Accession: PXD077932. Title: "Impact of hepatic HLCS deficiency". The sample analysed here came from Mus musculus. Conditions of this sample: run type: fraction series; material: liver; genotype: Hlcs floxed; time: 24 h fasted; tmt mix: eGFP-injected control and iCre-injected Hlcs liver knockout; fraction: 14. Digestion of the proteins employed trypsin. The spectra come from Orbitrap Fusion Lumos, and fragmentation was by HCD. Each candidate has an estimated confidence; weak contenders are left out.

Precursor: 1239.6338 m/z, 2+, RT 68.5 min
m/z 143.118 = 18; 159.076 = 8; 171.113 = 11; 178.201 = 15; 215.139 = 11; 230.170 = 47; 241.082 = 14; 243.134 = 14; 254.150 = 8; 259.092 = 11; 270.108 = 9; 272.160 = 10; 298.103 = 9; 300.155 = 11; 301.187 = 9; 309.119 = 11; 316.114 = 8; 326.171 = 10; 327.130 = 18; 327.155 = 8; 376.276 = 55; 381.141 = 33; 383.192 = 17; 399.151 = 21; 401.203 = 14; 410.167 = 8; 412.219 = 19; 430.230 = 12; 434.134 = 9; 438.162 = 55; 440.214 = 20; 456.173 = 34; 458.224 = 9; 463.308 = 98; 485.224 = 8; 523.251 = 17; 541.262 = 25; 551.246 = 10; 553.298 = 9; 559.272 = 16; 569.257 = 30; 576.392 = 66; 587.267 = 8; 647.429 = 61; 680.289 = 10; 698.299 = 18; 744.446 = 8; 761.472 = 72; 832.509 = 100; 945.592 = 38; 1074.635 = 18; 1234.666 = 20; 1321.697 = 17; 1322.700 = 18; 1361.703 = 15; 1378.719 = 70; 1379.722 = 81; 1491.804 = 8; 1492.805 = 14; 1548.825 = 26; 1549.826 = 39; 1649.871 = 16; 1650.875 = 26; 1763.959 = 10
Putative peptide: EEGTGIELTGIGSC[Carbamidomethyl]EIANALSK[TMT6plex] (99%)
Elemental formula: C101[13C]4H177N26[15N]O39S
Share of listed intensity explained: 78%
From protein: Pregnancy zone protein (Pzp, Q61838)
Protein positions: 327-348
Organism: Mus musculus
Observed mass: 2477.253 Da
Stretches of unproven order: T4-I6, E7-L8
Peaks accounted for:
m/z 143.118 = 18 [internal GI-CO]; 159.076 = 8 [internal GT]; 171.113 = 11 [internal GI]; 178.201 = 15 [?]; 215.139 = 11 [internal LT]; 230.170 = 47 [intact tag]; 241.082 = 14 [b2-H2O]; 243.134 = 14 [internal IE]; 254.150 = 8 [internal TGI-H2O]; 259.092 = 11 [b2]; 270.108 = 9 [?]; 272.160 = 10 [internal TGI]; 298.103 = 9 [b3-H2O]; 300.155 = 11 [internal GIE]; 301.187 = 9 [?]; 309.119 = 11 [?]; 316.114 = 8 [b3]; 326.171 = 10 [?]; 327.130 = 18 [?]; 327.155 = 8 [?]; 376.276 = 55 [y1]; 381.141 = 33 [?]; 383.192 = 17 [?]; 399.151 = 21 [b4-H2O]; 401.203 = 14 [internal TGIE]; 410.167 = 8 [?]; 412.219 = 19 [?]; 430.230 = 12 [?]; 434.134 = 9 [internal GSC[Carbamidomethyl]E]; 438.162 = 55 [?]; 440.214 = 20 [?]; 456.173 = 34 [b5-H2O]; 458.224 = 9 [?]; 463.308 = 98 [y2]; 485.224 = 8 [?]; 523.251 = 17 [?]; 541.262 = 25 [?]; 551.246 = 10 [?]; 553.298 = 9 [?]; 559.272 = 16 [a6]; 569.257 = 30 [b6-H2O]; 576.392 = 66 [y3]; 587.267 = 8 [b6]; 647.429 = 61 [y4]; 680.289 = 10 [?]; 698.299 = 18 [b7-H2O]; 744.446 = 8 [y5-NH3]; 761.472 = 72 [y5]; 832.509 = 100 [y6]; 945.592 = 38 [y7]; 1074.635 = 18 [y8]; 1234.666 = 20 [y9]; 1321.697 = 17 [y10]; 1322.700 = 18 [y10 isotope]; 1361.703 = 15 [y11-NH3]; 1378.719 = 70 [y11]; 1379.722 = 81 [y11 isotope]; 1491.804 = 8 [y12]; 1492.805 = 14 [y12 isotope]; 1548.825 = 26 [y13]; 1549.826 = 39 [y13 isotope]; 1649.871 = 16 [y14]; 1650.875 = 26 [y14 isotope]; 1763.959 = 10 [?]